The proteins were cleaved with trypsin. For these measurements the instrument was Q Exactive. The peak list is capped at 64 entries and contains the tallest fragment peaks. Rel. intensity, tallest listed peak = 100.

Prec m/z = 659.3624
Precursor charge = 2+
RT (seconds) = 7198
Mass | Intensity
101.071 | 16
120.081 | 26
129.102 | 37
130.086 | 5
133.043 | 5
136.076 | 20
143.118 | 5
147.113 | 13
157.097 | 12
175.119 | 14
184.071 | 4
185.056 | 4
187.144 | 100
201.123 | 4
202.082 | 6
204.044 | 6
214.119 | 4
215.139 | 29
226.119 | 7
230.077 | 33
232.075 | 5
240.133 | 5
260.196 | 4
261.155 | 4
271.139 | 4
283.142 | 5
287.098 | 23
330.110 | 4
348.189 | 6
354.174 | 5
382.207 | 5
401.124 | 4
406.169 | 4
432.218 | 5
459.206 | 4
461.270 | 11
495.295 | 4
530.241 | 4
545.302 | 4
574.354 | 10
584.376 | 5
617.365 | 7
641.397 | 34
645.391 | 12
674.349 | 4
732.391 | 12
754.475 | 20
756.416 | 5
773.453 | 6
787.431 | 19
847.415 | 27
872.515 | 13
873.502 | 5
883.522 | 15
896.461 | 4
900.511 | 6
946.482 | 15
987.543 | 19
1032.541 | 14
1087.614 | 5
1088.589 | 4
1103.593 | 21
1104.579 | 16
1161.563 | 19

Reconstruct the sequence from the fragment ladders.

The 2+ precursor at m/z 659.3624 corresponds to a neutral mass of 1316.710 Da.

y series, reading in from the C-terminus, initial value water plus a proton (19.018):
y1 147.113: +128.095 = K
y2 261.155: +114.042 = N
y3 348.189: +87.034 = S
y4 461.270: +113.081 = L/I
y5 574.354: +113.084 = L/I
y6 645.391: +71.037 = A
y7 773.453: +128.062 = Q
y8 872.515: +99.062 = V
y9 1032.541: +160.026 = C(+57.02)
y10 1103.593: +71.052 = A
From the last y ion up to MH+: 214.12 = possibly L/I + T

That gives [214.12]AC(+57.02)VQALLSNK; these steps do not settle the rest. Any L could be I.

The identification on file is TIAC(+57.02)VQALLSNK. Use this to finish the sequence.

The gap of 214.12 is TI, calculated 214.132.
The peptide's calculated mass is 1316.712 Da.

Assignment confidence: very strong, 99%
Interpreted peaks: 147.11 -> y(1), 261.16 -> y(2), 348.19 -> y(3), 461.27 -> y(4), 574.35 -> y(5), 645.39 -> y(6), 773.45 -> y(7), 872.52 -> y(8), 1032.54 -> y(9), 1103.59 -> y(10), 215.14 -> b(2), 129.10 -> y(1)-18, 130.09 -> y(1)-17, 756.42 -> y(7)-17, 187.14 -> a(2), 101.07 -> imm(Q), 133.04 -> imm(C(cam))